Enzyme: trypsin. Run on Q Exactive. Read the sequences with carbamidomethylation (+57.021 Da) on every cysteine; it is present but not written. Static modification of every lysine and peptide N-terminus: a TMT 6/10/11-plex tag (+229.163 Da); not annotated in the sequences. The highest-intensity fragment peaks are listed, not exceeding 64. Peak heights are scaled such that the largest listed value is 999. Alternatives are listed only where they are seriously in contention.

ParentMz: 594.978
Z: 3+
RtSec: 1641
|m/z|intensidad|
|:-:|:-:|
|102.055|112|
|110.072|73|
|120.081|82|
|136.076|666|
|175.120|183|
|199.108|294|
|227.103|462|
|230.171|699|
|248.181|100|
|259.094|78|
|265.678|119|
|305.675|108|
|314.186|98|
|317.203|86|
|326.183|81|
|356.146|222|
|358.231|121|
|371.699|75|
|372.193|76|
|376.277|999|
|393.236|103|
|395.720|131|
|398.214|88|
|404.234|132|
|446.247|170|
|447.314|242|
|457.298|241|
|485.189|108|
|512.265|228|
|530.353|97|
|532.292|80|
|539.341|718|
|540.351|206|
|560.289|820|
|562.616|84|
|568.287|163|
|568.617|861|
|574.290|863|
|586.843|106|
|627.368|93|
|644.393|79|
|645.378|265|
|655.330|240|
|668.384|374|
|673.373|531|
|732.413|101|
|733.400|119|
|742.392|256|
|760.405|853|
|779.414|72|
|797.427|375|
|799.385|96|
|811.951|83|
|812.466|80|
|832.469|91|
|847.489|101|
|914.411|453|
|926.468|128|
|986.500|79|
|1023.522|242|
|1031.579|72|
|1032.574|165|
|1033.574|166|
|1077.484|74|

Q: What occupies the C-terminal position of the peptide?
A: Lysine, written K.

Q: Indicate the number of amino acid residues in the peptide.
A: Number of residues: 11.

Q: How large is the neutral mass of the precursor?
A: 1781.912 Da, found by subtracting 1.00728 from the m/z and multiplying the difference by 3.

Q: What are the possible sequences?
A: SENISPEEEYK
How sure: 99%
Other possibilities: n/a

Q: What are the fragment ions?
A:
102.055: immonium E
136.076: immonium Y
199.108: internal PE-CO
227.103: internal PE
230.171: cleaved tag
259.094: internal EE
317.203: b1
326.183: y3-NH3 2+
356.146: internal PEE
376.277: y1
446.247: b2
485.189: internal PEEE
512.265: y6 2+
532.292: a3
539.341: y2
560.289: b3
645.378: a4
668.384: y3
673.373: b4
732.413: a5
742.392: b5-H2O
760.405: b5
779.414: y4-H2O
797.427: y4
926.468: y5
986.500: b7
1023.522: y6